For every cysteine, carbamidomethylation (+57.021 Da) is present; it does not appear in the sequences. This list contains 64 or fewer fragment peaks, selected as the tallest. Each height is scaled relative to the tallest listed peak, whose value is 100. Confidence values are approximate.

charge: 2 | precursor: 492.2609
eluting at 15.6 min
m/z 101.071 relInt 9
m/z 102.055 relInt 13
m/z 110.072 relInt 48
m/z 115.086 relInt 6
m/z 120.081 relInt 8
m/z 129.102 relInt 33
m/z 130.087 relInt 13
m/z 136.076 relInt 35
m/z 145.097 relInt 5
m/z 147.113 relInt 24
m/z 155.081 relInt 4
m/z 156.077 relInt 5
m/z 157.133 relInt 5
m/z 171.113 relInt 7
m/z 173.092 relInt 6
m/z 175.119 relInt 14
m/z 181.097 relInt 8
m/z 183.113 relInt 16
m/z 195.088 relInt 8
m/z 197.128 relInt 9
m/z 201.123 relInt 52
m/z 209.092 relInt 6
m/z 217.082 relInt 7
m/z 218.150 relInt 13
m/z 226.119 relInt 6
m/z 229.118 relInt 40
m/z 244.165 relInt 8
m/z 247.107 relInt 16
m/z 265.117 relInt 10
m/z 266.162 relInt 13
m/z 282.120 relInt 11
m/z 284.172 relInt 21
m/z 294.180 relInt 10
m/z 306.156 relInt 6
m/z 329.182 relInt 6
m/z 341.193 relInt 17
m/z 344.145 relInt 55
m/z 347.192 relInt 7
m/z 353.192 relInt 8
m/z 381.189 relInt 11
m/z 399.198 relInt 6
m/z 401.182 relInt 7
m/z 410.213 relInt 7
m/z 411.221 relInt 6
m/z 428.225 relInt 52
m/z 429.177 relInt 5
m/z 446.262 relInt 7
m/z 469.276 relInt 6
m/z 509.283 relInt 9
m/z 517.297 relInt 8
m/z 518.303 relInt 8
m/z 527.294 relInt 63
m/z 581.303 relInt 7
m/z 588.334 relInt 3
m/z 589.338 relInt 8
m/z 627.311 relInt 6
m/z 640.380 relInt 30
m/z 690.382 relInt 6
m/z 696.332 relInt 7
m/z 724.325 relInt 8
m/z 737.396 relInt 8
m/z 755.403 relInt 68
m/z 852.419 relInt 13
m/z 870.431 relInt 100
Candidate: IDDIVSGHK
ID confidence: 99%
Formula: C42H70N12O15; Calculated mass: 982.5084 Da; Precursor error: -1.1 ppm; Share of listed intensity explained: 66%; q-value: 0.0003; Protein: T-complex protein 1 subunit gamma (CCT3, P49368); Organism: Homo sapiens; Stretches of unproven order: none
Peak identities:
110.07: immonium H
129.10: y1-H2O
130.09: y1-NH3
147.11: y1
195.09: internal GH
201.12: a2
229.12: b2
266.16: y2-H2O
282.12: internal SGH
284.17: y2
341.19: y3
344.15: b3
381.19: internal VSGH
410.21: y4-H2O
428.23: y4
509.28: y5-H2O
527.29: y5
640.38: y6
737.40: y7-H2O
755.40: y7
852.42: y8-H2O
870.43: y8

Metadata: Sampled organism(s): Homo sapiens. Cells lysed in NP40 buffer; anti-vimentin immunoprecipitation on Protein G Dynabeads; eluted in SDT buffer; LC-MS/MS on Q Exactive HF. Conditions of this sample: material: cell lysate; extract: anti-vimentin immunoprecipitation. Protein digestion was performed with trypsin. MS instrument: Q Exactive HF | fragmentation: HCD.